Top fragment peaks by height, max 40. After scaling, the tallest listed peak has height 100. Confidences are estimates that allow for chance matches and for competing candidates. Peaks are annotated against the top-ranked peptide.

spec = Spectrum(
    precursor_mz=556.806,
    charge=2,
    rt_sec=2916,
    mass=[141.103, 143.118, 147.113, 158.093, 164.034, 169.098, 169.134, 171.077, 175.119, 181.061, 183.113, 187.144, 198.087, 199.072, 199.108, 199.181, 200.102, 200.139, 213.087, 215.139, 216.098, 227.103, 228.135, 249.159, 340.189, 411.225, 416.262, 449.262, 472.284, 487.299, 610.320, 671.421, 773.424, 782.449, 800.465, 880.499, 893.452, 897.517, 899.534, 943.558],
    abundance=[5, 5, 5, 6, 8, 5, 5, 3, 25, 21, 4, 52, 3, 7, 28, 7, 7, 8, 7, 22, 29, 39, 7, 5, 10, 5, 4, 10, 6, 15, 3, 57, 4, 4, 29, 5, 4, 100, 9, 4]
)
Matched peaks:
897.517	y(8)
671.421	y(6)
227.103	PE internal
216.098	b(2)
800.465	y(7)
199.108	PE-CO internal
175.119	y(1)
487.299	y(4)
340.189	PEL internal
449.262	y(8)^2+
200.102	AQ internal
199.072	b(2)-NH3
158.093	y(1)-NH3
411.225	PELA internal
782.449	y(7)-H2O
416.262	y(3)
610.320	PELAAQ internal
198.087	b(2)-H2O
Peptide call: SQPELAAQLR (confident)
Modified residues: none
Elemental formula: C47H81N15O16
Monoisotopic mass: 1111.5986 Da
Intensity explained: 66%
Bond coverage: 6 of 9
Source protein: Villin like (VILL, A0A9L0RFR2)
Position in protein: 399-408
Protein's organism: Equus caballus
Measured neutral mass: 1111.597 Da
Order not shown by the fragments: S1-Q2, L5-A6, Q8-L9

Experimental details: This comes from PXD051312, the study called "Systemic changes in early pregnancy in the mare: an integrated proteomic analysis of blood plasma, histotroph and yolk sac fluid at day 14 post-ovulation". The sample was taken from Equus caballus. The proteins had been digested by trypsin. Fragmentation type: HCD.